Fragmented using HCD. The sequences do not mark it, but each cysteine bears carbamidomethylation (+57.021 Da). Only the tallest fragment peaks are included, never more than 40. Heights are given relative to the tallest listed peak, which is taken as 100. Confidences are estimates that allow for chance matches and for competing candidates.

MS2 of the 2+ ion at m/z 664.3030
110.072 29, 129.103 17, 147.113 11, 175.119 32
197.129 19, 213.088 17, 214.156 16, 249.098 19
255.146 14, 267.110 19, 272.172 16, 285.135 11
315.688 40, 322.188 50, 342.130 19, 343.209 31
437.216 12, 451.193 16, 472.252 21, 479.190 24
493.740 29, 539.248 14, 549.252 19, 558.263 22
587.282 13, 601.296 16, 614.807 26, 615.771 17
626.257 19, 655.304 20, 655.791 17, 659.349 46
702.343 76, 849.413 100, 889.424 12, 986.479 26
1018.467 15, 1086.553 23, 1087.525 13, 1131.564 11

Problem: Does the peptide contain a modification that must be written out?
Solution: No, none to report.

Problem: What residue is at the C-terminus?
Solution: The residue is arginine (R).

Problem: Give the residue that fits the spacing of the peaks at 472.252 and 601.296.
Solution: It works out to 129.044, which fits glutamate (E) (residue mass 129.043).

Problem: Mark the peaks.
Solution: y7 (849.413) | y6 (702.343) | y1 (175.119) | y3 (343.209) | imm. H (110.072) | y8²⁺ (493.740) | y8 (986.479) | b4 (479.190) | y9²⁺ (558.263) | y4 (472.252) | internal-EH (267.110) | b3 (342.130) | y9-H2O²⁺ (549.252) | b5 (626.257) | internal-EH-H2O (249.098) | b2 (213.088) | y10²⁺ (615.771) | prec-NH3²⁺ (655.791) | a4 (451.193) | y5 (601.296) | y2 (272.172) | y2-NH3 (255.146) | internal-HF (285.135)

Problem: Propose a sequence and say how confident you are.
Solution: PDEHFTEEAPR (confidence 0.99)

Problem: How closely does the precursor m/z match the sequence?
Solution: Calculation gives m/z 664.2993, hence an error of +5.6 ppm.